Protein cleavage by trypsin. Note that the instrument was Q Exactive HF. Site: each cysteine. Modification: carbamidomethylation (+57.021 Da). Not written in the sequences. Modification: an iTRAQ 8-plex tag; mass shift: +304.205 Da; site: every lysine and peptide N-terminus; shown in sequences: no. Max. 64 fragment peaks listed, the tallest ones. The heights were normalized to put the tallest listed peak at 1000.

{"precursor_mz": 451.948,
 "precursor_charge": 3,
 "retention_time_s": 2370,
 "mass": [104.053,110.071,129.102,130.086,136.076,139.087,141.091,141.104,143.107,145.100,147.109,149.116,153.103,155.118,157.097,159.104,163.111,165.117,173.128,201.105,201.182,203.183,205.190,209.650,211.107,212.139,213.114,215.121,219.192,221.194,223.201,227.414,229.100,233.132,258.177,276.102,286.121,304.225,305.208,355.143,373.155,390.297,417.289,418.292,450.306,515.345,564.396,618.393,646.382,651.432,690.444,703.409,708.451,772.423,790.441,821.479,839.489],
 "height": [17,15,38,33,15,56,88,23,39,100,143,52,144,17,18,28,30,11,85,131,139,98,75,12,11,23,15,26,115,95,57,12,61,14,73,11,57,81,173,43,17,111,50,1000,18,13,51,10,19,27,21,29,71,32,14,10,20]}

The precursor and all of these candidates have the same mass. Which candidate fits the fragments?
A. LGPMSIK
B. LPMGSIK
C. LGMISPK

B, sequence LPMGSIK.

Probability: 99%
Peak labels:
ion	m/z
b1+	418.292
cleaved tag	305.208
a1+	390.297
y4+	708.451
internal PMG	286.121
y2+	564.396
b5-H2O+	772.423
b4+	703.409
y3+	651.432
y4-H2O+	690.444
y5+	839.489
b3+	646.382
imm(M)	104.053
b5+	790.441
b2+	515.345
internal MGS	276.102
a3+	618.393
y5-H2O+	821.479